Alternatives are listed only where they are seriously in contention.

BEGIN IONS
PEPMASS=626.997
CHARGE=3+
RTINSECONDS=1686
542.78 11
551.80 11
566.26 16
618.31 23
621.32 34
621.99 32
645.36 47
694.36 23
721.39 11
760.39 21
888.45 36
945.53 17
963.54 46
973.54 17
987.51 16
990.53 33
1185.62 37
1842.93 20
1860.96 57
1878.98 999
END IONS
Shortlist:
1. RDFFKPTVQDGNSVLR (confidence 90%)
PTMs: none | Molecular formula: C83H131N25O25 | Cleavages seen: 6 of 15 | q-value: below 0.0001 | Protein match: 2-oxoglutarate-dependent ethylene/succinate-forming enzyme (CCNA_00200, A0A0H3C4P2) | Location: 156-171 | Peptide ends: one end was not made by the enzyme | Residues the ladder does not order: R1-F4, P6-T7, G11-R16
Peak annotations:
- b4, 566.26
- prec-NH3+++, 621.32
- y6, 645.36
- b5, 694.36
- y7, 760.39
- y8, 888.45
- b8-H2O, 973.54
- y9, 987.51
- y11, 1185.62
- prec, 1878.98

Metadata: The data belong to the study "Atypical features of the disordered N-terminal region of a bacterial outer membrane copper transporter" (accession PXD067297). The sample material stems from Caulobacter vibrioides NA1000. Protease used: trypsin. The peptides were measured on timsTOF Pro.